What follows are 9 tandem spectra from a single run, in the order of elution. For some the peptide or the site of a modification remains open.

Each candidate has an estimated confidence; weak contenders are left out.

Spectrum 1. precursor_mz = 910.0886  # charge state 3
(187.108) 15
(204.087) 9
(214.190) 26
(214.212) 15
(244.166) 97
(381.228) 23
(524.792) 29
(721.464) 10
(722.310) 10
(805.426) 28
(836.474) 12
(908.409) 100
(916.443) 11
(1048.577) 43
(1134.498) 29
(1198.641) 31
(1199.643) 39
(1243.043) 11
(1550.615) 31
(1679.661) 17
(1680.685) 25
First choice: SVSAERYDPEADDDEPDDKIVHPK with an M+1 precursor, probability 0.90
Explained intensity: 65%
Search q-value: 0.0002
Organism: Dreissena polymorpha
Peak assignments:
(187.108) 15 (b2)
(204.087) 9 (unknown)
(214.190) 26 (unknown)
(214.212) 15 (unknown)
(244.166) 97 (y2)
(381.228) 23 (y3)
(524.792) 29 (y9++)
(721.464) 10 (y6)
(722.310) 10 (unknown)
(805.426) 28 (unknown)
(836.474) 12 (unknown)
(908.409) 100 (b8)
(916.443) 11 (unknown)
(1048.577) 43 (y9)
(1134.498) 29 (b10)
(1198.641) 31 (unknown)
(1199.643) 39 (unknown)
(1243.043) 11 (unknown)
(1550.615) 31 (b14)
(1679.661) 17 (b15)
(1680.685) 25 (unknown)

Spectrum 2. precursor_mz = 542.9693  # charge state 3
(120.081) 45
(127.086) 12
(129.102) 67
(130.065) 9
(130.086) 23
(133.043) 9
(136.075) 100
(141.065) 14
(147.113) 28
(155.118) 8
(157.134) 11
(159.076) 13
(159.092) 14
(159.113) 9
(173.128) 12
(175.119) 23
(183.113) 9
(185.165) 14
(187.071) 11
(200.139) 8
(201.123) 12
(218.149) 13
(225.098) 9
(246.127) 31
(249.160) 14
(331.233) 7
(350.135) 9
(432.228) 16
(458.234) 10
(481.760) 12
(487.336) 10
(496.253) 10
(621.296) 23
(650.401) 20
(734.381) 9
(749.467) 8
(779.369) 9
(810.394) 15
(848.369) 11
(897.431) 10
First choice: VLNRHNEVWFLAK with an M+1 precursor, probability 0.90
Explained intensity: 37%
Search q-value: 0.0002
Organism: Dreissena polymorpha
Peak assignments:
(120.081) 45 (Imm-F)
(127.086) 12 (unknown)
(129.102) 67 (y1-H2O)
(130.065) 9 (unknown)
(130.086) 23 (y1-NH3)
(133.043) 9 (unknown)
(136.075) 100 (unknown)
(141.065) 14 (unknown)
(147.113) 28 (y1)
(155.118) 8 (unknown)
(157.134) 11 (unknown)
(159.076) 13 (unknown)
(159.092) 14 (Imm-W)
(159.113) 9 (unknown)
(173.128) 12 (unknown)
(175.119) 23 (unknown)
(183.113) 9 (unknown)
(185.165) 14 (a2)
(187.071) 11 (unknown)
(200.139) 8 (y2-H2O)
(201.123) 12 (y2-NH3)
(218.149) 13 (y2)
(225.098) 9 (unknown)
(246.127) 31 (unknown)
(249.160) 14 (unknown)
(331.233) 7 (y3)
(350.135) 9 (unknown)
(432.228) 16 (b7++)
(458.234) 10 (unknown)
(481.760) 12 (b8++)
(487.336) 10 (unknown)
(496.253) 10 (unknown)
(621.296) 23 (unknown)
(650.401) 20 (unknown)
(734.381) 9 (unknown)
(749.467) 8 (unknown)
(779.369) 9 (unknown)
(810.394) 15 (unknown)
(848.369) 11 (unknown)
(897.431) 10 (unknown)

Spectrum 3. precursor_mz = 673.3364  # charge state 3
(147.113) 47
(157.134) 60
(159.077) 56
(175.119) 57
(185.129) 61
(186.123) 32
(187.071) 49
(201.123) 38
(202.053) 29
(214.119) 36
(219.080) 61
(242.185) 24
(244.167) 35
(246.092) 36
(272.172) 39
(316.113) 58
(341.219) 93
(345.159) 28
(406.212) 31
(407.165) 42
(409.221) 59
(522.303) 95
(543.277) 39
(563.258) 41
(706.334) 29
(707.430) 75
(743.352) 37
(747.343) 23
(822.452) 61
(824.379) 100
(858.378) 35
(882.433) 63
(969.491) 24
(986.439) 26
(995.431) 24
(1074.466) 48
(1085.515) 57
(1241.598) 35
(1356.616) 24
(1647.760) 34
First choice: AM(ox)IKEVDEDFDGKISFR with an M+2 precursor, probability 0.90
Explained intensity: 22%
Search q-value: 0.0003
Organism: Dreissena polymorpha
Peak assignments:
(147.113) 47 (unknown)
(157.134) 60 (unknown)
(159.077) 56 (unknown)
(175.119) 57 (y1)
(185.129) 61 (unknown)
(186.123) 32 (unknown)
(187.071) 49 (unknown)
(201.123) 38 (unknown)
(202.053) 29 (unknown)
(214.119) 36 (unknown)
(219.080) 61 (b2)
(242.185) 24 (unknown)
(244.167) 35 (unknown)
(246.092) 36 (unknown)
(272.172) 39 (unknown)
(316.113) 58 (unknown)
(341.219) 93 (unknown)
(345.159) 28 (unknown)
(406.212) 31 (unknown)
(407.165) 42 (unknown)
(409.221) 59 (y3)
(522.303) 95 (y4)
(543.277) 39 (unknown)
(563.258) 41 (unknown)
(706.334) 29 (unknown)
(707.430) 75 (y6)
(743.352) 37 (unknown)
(747.343) 23 (unknown)
(822.452) 61 (y7)
(824.379) 100 (unknown)
(858.378) 35 (unknown)
(882.433) 63 (unknown)
(969.491) 24 (unknown)
(986.439) 26 (unknown)
(995.431) 24 (unknown)
(1074.466) 48 (unknown)
(1085.515) 57 (unknown)
(1241.598) 35 (unknown)
(1356.616) 24 (unknown)
(1647.760) 34 (unknown)

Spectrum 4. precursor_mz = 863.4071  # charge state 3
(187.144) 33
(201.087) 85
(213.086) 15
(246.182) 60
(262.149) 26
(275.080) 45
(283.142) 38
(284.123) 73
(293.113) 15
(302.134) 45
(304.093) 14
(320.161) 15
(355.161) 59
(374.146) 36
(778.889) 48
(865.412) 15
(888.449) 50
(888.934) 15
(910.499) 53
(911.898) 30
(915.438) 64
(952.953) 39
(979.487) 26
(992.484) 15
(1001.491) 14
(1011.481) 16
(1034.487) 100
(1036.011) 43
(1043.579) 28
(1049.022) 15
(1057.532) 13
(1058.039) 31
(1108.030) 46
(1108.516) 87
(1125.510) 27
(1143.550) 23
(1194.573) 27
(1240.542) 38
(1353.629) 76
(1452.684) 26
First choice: AETAFYEMDENKDNRVDLAEVK with an M+1 precursor, probability 0.90
Explained intensity: 41%
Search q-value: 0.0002
Organism: Dreissena polymorpha
Peak assignments:
(187.144) 33 (unknown)
(201.087) 85 (b2)
(213.086) 15 (unknown)
(246.182) 60 (y2)
(262.149) 26 (unknown)
(275.080) 45 (unknown)
(283.142) 38 (unknown)
(284.123) 73 (b3-H2O)
(293.113) 15 (unknown)
(302.134) 45 (b3)
(304.093) 14 (unknown)
(320.161) 15 (int. TAF)
(355.161) 59 (b4-H2O)
(374.146) 36 (unknown)
(778.889) 48 (unknown)
(865.412) 15 (unknown)
(888.449) 50 (y15++)
(888.934) 15 (unknown)
(910.499) 53 (unknown)
(911.898) 30 (unknown)
(915.438) 64 (unknown)
(952.953) 39 (y16++)
(979.487) 26 (unknown)
(992.484) 15 (unknown)
(1001.491) 14 (unknown)
(1011.481) 16 (unknown)
(1034.487) 100 (y17++)
(1036.011) 43 (unknown)
(1043.579) 28 (y9)
(1049.022) 15 (unknown)
(1057.532) 13 (unknown)
(1058.039) 31 (unknown)
(1108.030) 46 (y18++)
(1108.516) 87 (unknown)
(1125.510) 27 (unknown)
(1143.550) 23 (y19++)
(1194.573) 27 (unknown)
(1240.542) 38 (unknown)
(1353.629) 76 (unknown)
(1452.684) 26 (unknown)

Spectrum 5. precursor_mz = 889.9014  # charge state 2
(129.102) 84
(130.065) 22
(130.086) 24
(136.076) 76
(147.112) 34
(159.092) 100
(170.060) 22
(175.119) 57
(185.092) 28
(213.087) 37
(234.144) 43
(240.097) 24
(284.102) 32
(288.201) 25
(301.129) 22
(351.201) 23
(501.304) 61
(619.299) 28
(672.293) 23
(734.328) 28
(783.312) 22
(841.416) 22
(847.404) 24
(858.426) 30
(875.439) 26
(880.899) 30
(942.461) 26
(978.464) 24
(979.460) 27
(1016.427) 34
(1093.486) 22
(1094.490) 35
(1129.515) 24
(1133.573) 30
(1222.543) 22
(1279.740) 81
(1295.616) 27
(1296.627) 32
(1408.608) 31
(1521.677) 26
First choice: QELGEQ(deam)DMIDELSDR, probability 0.55; QELGEQDMIDELSDR with an M+1 precursor, probability 0.35
The extra dalton could be deamidation or an isotope peak.
Organism: Dreissena polymorpha
Peak assignments for the first candidate:
(129.102) 84 (unknown)
(130.065) 22 (unknown)
(130.086) 24 (unknown)
(136.076) 76 (unknown)
(147.112) 34 (unknown)
(159.092) 100 (unknown)
(170.060) 22 (unknown)
(175.119) 57 (y1)
(185.092) 28 (unknown)
(213.087) 37 (unknown)
(234.144) 43 (unknown)
(240.097) 24 (b2-H2O)
(284.102) 32 (unknown)
(288.201) 25 (unknown)
(301.129) 22 (unknown)
(351.201) 23 (unknown)
(501.304) 61 (unknown)
(619.299) 28 (y5)
(672.293) 23 (unknown)
(734.328) 28 (y6)
(783.312) 22 (b7-H2O)
(841.416) 22 (unknown)
(847.404) 24 (y7)
(858.426) 30 (unknown)
(875.439) 26 (unknown)
(880.899) 30 (parent-H2O++)
(942.461) 26 (unknown)
(978.464) 24 (y8)
(979.460) 27 (y8 isotope)
(1016.427) 34 (unknown)
(1093.486) 22 (y9)
(1094.490) 35 (unknown)
(1129.515) 24 (unknown)
(1133.573) 30 (unknown)
(1222.543) 22 (y10)
(1279.740) 81 (unknown)
(1295.616) 27 (unknown)
(1296.627) 32 (unknown)
(1408.608) 31 (y12)
(1521.677) 26 (y13)

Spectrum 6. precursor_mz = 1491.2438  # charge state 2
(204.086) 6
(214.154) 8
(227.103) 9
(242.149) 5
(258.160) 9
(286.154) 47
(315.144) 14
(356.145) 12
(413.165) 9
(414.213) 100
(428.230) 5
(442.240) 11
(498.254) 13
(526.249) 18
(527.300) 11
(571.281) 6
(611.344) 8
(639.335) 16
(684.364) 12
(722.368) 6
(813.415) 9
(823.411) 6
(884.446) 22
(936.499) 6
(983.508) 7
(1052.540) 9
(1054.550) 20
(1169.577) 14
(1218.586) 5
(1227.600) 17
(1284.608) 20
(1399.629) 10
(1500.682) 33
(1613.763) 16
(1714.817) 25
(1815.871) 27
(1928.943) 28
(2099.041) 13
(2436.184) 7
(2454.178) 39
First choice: VWQIPEEGILTTITDDDAVAELEGHTK with an M+1 precursor, probability 0.99
Explained intensity: 93%
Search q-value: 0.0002
Organism: Dreissena polymorpha
Peak assignments:
(204.086) 6 (unknown)
(214.154) 8 (int. QI-CO)
(227.103) 9 (int. PE)
(242.149) 5 (int. QI)
(258.160) 9 (a2)
(286.154) 47 (b2)
(315.144) 14 (int. WQ)
(356.145) 12 (int. PEE)
(413.165) 9 (int. PEEG)
(414.213) 100 (b3)
(428.230) 5 (int. WQI)
(442.240) 11 (y4)
(498.254) 13 (unknown)
(526.249) 18 (int. PEEGI)
(527.300) 11 (b4)
(571.281) 6 (y5)
(611.344) 8 (unknown)
(639.335) 16 (int. PEEGIL)
(684.364) 12 (y6)
(722.368) 6 (unknown)
(813.415) 9 (y7)
(823.411) 6 (unknown)
(884.446) 22 (y8)
(936.499) 6 (unknown)
(983.508) 7 (y9)
(1052.540) 9 (b9)
(1054.550) 20 (y10)
(1169.577) 14 (y11)
(1218.586) 5 (y23-H2O++)
(1227.600) 17 (y23++)
(1284.608) 20 (y12)
(1399.629) 10 (y13)
(1500.682) 33 (y14)
(1613.763) 16 (y15)
(1714.817) 25 (y16)
(1815.871) 27 (y17)
(1928.943) 28 (y18)
(2099.041) 13 (y20)
(2436.184) 7 (y23-H2O)
(2454.178) 39 (y23)

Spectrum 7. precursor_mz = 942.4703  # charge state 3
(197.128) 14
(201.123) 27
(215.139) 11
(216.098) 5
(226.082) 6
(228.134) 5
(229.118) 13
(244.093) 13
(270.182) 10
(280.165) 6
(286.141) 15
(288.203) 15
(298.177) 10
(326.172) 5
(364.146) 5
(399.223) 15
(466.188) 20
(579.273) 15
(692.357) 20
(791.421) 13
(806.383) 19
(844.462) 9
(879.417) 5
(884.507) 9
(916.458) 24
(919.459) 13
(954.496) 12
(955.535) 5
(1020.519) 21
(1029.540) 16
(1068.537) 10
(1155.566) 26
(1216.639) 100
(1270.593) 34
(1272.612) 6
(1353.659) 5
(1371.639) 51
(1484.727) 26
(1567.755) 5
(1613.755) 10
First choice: VGDSFSVEVSFENPLPVTLTQC(cam)ELR with an M+2 precursor, probability 0.60; other, probability 0.40
Peak assignments:
(197.128) 14 (unknown)
(201.123) 27 (unknown)
(215.139) 11 (unknown)
(216.098) 5 (unknown)
(226.082) 6 (unknown)
(228.134) 5 (unknown)
(229.118) 13 (unknown)
(244.093) 13 (unknown)
(270.182) 10 (unknown)
(280.165) 6 (int. PVT-H2O)
(286.141) 15 (unknown)
(288.203) 15 (y2)
(298.177) 10 (int. PVT)
(326.172) 5 (unknown)
(364.146) 5 (unknown)
(399.223) 15 (unknown)
(466.188) 20 (unknown)
(579.273) 15 (unknown)
(692.357) 20 (unknown)
(791.421) 13 (unknown)
(806.383) 19 (y6)
(844.462) 9 (unknown)
(879.417) 5 (unknown)
(884.507) 9 (unknown)
(916.458) 24 (unknown)
(919.459) 13 (y7)
(954.496) 12 (unknown)
(955.535) 5 (unknown)
(1020.519) 21 (y8)
(1029.540) 16 (unknown)
(1068.537) 10 (unknown)
(1155.566) 26 (unknown)
(1216.639) 100 (y10)
(1270.593) 34 (unknown)
(1272.612) 6 (unknown)
(1353.659) 5 (y24-H2O++)
(1371.639) 51 (unknown)
(1484.727) 26 (unknown)
(1567.755) 5 (unknown)
(1613.755) 10 (unknown)

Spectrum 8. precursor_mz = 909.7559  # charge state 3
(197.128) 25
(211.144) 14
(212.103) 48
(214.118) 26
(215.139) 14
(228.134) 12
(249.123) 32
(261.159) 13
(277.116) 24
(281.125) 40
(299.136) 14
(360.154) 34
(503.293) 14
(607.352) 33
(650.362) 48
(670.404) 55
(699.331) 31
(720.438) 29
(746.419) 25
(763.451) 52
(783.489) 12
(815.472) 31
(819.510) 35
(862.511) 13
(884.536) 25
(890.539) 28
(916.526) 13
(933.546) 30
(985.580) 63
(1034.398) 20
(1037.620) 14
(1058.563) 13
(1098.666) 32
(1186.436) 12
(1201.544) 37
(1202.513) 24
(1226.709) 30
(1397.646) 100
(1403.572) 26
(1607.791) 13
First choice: EFTFTNC(cam)DGNPNSYFAVLFNAK(carb)K, probability 0.25; EFTFTNC(cam)DGNPNSYFAVLFNAKK(carb), probability 0.15; other, probability 0.60
Positional isomers that this scan does not fully resolve.
Peak assignments for the first candidate:
(197.128) 25 (unknown)
(211.144) 14 (unknown)
(212.103) 48 (unknown)
(214.118) 26 (unknown)
(215.139) 14 (unknown)
(228.134) 12 (unknown)
(249.123) 32 (a2)
(261.159) 13 (unknown)
(277.116) 24 (b2)
(281.125) 40 (int. PNS-H2O)
(299.136) 14 (int. PNS)
(360.154) 34 (b3-H2O)
(503.293) 14 (y4)
(607.352) 33 (unknown)
(650.362) 48 (y5)
(670.404) 55 (unknown)
(699.331) 31 (unknown)
(720.438) 29 (unknown)
(746.419) 25 (y6-NH3)
(763.451) 52 (y6)
(783.489) 12 (unknown)
(815.472) 31 (unknown)
(819.510) 35 (unknown)
(862.511) 13 (y7)
(884.536) 25 (unknown)
(890.539) 28 (unknown)
(916.526) 13 (y8-NH3)
(933.546) 30 (y8)
(985.580) 63 (unknown)
(1034.398) 20 (unknown)
(1037.620) 14 (unknown)
(1058.563) 13 (unknown)
(1098.666) 32 (unknown)
(1186.436) 12 (b10)
(1201.544) 37 (unknown)
(1202.513) 24 (unknown)
(1226.709) 30 (unknown)
(1397.646) 100 (unknown)
(1403.572) 26 (unknown)
(1607.791) 13 (unknown)

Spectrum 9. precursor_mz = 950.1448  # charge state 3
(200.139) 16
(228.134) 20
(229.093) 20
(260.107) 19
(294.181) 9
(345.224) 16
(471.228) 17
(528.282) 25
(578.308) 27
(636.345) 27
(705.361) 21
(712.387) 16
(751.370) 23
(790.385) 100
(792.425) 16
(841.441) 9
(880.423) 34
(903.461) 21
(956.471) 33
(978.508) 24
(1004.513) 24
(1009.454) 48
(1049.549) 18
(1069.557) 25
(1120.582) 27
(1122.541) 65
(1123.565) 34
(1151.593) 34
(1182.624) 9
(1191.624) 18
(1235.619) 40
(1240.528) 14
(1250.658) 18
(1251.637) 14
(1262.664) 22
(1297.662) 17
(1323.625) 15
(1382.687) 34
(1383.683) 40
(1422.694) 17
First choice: NNNK(carb)AINEALNNLFILEEDYQGLR, probability 0.35; other, probability 0.65
Peak assignments:
(200.139) 16 (unknown)
(228.134) 20 (unknown)
(229.093) 20 (b2)
(260.107) 19 (unknown)
(294.181) 9 (unknown)
(345.224) 16 (y3)
(471.228) 17 (b8++)
(528.282) 25 (unknown)
(578.308) 27 (unknown)
(636.345) 27 (y5)
(705.361) 21 (unknown)
(712.387) 16 (unknown)
(751.370) 23 (y6)
(790.385) 100 (unknown)
(792.425) 16 (unknown)
(841.441) 9 (unknown)
(880.423) 34 (y7)
(903.461) 21 (unknown)
(956.471) 33 (unknown)
(978.508) 24 (unknown)
(1004.513) 24 (unknown)
(1009.454) 48 (y8)
(1049.549) 18 (unknown)
(1069.557) 25 (unknown)
(1120.582) 27 (unknown)
(1122.541) 65 (y9)
(1123.565) 34 (y19-H2O++)
(1151.593) 34 (unknown)
(1182.624) 9 (unknown)
(1191.624) 18 (unknown)
(1235.619) 40 (y10)
(1240.528) 14 (unknown)
(1250.658) 18 (unknown)
(1251.637) 14 (unknown)
(1262.664) 22 (unknown)
(1297.662) 17 (unknown)
(1323.625) 15 (unknown)
(1382.687) 34 (y11)
(1383.683) 40 (y11 isotope)
(1422.694) 17 (unknown)

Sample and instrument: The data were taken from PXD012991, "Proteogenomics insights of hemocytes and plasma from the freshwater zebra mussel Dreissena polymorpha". Sample organism: Dreissena polymorpha. The digest was prepared with trypsin. Measurements were performed with Q Exactive as the instrument.